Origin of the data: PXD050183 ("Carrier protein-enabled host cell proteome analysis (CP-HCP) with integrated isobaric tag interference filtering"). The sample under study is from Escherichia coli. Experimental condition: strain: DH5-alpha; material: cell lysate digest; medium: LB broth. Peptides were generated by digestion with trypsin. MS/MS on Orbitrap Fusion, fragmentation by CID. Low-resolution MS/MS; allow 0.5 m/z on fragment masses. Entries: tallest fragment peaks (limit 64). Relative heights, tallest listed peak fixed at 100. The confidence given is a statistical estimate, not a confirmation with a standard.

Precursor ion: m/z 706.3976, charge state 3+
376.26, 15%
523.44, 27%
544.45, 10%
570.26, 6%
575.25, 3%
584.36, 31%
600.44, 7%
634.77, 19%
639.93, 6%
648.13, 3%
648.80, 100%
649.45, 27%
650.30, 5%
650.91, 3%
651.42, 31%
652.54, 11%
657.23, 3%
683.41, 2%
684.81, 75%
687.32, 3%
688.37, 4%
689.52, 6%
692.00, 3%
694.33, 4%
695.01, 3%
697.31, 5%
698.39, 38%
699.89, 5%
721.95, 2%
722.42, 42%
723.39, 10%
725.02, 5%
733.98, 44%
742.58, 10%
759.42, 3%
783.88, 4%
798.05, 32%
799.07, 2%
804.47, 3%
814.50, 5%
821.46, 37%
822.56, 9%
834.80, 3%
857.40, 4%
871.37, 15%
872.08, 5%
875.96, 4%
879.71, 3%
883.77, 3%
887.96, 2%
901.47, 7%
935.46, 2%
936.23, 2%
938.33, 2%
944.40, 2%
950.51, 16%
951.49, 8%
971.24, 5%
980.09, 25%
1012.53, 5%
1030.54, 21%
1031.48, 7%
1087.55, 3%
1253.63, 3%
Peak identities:
m/z 648.80: b10(2+)
m/z 733.98: b12(2+)
m/z 722.42: y4
m/z 698.39: b11(2+)
m/z 821.46: y5
m/z 798.05: b13(2+)
m/z 584.36: b9(2+)
m/z 651.42: y3
m/z 523.44: y2
m/z 1030.54: b8
m/z 950.51: y6
m/z 376.26: y1
m/z 871.37: b14(2+)
m/z 723.39: y4+i
m/z 544.45: y7(2+)
m/z 822.56: y5+i
m/z 951.49: y6+i
m/z 901.47: b7
m/z 1031.48: b8+i
m/z 814.50: b6
m/z 1012.53: b8-H2O
m/z 1087.55: y7
m/z 804.47: y5-NH3
m/z 759.42: y11(2+)
m/z 683.41: b5-H2O
m/z 887.96: y14(2+)
Candidate: [TMT6plex]-LAGETLSEHEVAQFK[TMT6plex]
Certainty: very strong
Alternatives: none
Mods: a TMT 6/10/11-plex tag on the N-terminus and a TMT 6/10/11-plex tag on K15
Formula: C89[13C]8H155N21[15N]2O29
Monoisotopic mass: 2116.1570 Da
Precursor mass error: +6.6 ppm
Bond coverage: 11 of 14
Organism: Escherichia coli
Observed mass: 2116.171 Da